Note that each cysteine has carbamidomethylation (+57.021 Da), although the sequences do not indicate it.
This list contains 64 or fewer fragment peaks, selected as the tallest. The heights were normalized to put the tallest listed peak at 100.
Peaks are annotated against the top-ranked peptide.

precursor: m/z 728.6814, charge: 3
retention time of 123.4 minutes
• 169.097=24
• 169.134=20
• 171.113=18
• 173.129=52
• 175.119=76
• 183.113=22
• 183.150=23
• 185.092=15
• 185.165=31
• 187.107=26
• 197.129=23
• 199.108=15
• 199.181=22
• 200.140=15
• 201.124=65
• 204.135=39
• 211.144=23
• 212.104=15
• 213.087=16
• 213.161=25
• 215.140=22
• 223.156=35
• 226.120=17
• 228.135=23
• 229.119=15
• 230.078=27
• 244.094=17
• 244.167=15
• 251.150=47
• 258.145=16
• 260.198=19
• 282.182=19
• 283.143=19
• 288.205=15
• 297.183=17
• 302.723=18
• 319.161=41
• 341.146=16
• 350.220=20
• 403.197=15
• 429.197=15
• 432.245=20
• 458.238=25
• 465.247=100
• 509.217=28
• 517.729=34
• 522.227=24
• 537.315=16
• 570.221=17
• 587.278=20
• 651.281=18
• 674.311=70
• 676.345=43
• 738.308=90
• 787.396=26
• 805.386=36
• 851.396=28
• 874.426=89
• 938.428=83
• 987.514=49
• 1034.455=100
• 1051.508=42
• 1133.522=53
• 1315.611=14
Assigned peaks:
175.119,y1 +R
522.227,y4 +AM(ox)E
651.281,y5 +E
738.308,y6 +S
851.396,y7 +I
938.428,y8 +S
1051.508,y9 +I
251.150,b2 +HI
350.220,b3 +V
465.247,b4 +D
676.345,b6 +PN
805.386,b7 +E
403.197,b7 2+
1034.455,b9 +ND
517.729,b9 2+
1133.522,b10 +V
458.238,y4-CH4SO
587.278,y5-CH4SO
674.311,y6-CH4SO
787.396,y7-CH4SO
874.426,y8-CH4SO
987.514,y9-CH4SO
509.217,b9-NH3 2+
223.156,a2
173.129,IS-CO internal
183.113,IS-H2O internal
185.092,DP-CO internal
185.165,IV-CO internal
201.124,IS internal
212.104,PN internal
213.087,DP internal
213.161,IV internal
230.078,ND internal
244.094,NE internal
341.146,PNE internal
570.221,PNEND internal
Matches: {"HIVDPNENDVISISEAM(ox)ER": "firm"}
Modifications: oxidation on M17
Molecular formula: C90H146N26O35S
Calculated monoisotopic mass: 2183.0165 Da
Error: +2.7 ppm
Explained intensity: 72%
Cleavages seen: 13 of 18
Order not shown by the fragments: H1-I2, P5-N6, N8-D9, A16-E18

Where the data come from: The study covers Caenorhabditis elegans and Homo sapiens. Proteolysis was carried out with trypsin. MS/MS on Q Exactive HF, fragmentation by HCD.